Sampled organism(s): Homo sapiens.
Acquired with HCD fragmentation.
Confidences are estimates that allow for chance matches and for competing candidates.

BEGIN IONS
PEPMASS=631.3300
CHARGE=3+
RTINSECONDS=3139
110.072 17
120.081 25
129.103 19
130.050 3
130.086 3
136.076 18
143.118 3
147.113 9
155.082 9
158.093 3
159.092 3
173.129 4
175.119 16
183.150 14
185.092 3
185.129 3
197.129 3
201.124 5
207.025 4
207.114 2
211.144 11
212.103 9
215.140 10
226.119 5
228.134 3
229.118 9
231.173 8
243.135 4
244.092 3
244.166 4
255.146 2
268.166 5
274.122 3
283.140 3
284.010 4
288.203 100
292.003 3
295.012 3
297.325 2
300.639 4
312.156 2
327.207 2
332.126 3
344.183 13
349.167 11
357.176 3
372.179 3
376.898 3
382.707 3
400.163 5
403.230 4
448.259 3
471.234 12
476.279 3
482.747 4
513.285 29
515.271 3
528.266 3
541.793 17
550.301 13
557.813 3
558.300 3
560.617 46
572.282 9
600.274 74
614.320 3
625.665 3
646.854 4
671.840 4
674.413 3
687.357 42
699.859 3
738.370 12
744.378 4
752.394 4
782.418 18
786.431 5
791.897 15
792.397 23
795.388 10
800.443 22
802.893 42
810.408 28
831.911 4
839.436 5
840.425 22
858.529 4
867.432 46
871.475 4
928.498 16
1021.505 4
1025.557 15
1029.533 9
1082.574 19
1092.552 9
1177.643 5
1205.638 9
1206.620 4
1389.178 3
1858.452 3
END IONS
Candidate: Q(deam)RGQEPLGPGALHFDLR, probability 0.70; else QRGQ(deam)EPLGPGALHFDLR, probability 0.25
The site of the modification is ambiguous.
Protein: Ribosome quality control complex subunit TCF25 (TCF25, Q9BQ70)
Residues: 13-29
Organism: Homo sapiens
Identified fragments under the best match: 175.119 [y1] | 288.203 [y2] | 403.230 [y3] | 550.301 [y4] | 687.357 [y5] | 344.183 [y5^2] | 800.443 [y6] | 871.475 [y7] | 928.498 [y8] | 1025.557 [y9] | 513.285 [y9^2] | 1082.574 [y10] | 541.793 [y10^2] | 646.854 [y12^2] | 471.234 [b4] | 600.274 [b5] | 300.639 [b5^2] | 349.167 [b6^2] | 810.408 [b7] | 867.432 [b8] | 482.747 [b9^2] | 1021.505 [b10] | 1092.552 [b11] | 1205.638 [b12] | 671.840 [b13^2] | 802.893 [b15^2] | 158.093 [y1-NH3] | 782.418 [y6-H2O] | 1177.643 [y11-H2O] | 792.397 [b7-H2O] | 572.282 [a5] | 839.436 [a8] | 625.665 [precursor-NH3^3] | 155.082 [GP internal] | 183.150 [PL-CO internal] | 185.129 [AL internal] | 201.124 [DL-CO internal] | 211.144 [PL internal] | 212.103 [GPG internal] | 226.119 [PGA internal] | 229.118 [DL internal] | 268.166 [PLG internal] | 283.140 [GPGA internal] | 400.163 [HFD internal] | 110.072 [immonium H] | 120.081 [immonium F]